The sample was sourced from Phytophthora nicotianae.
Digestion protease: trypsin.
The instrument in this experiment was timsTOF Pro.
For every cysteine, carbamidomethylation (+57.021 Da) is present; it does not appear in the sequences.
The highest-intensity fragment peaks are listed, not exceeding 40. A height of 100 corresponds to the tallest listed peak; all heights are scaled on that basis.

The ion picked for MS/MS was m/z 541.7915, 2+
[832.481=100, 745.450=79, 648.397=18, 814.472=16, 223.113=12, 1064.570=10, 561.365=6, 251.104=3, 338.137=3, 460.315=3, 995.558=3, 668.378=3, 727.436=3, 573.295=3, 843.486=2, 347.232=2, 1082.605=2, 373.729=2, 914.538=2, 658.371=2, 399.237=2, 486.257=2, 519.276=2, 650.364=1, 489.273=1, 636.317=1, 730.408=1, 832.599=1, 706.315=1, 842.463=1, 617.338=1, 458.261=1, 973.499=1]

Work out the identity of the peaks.
347.232 is y3 +SLK, 460.315 is y4 +L, 561.365 is y5 +T, 648.397 is y6 +S, 745.450 is y7 +P, 832.481 is y8 +S, 251.104 is b2 +SY, 338.137 is b3 +S, 727.436 is y7-H2O, 814.472 is y8-H2O, 489.273 is y9-H2O²⁺, 486.257 is internal PSTLS

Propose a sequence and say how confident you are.
#1 SYSPSTLSLK, high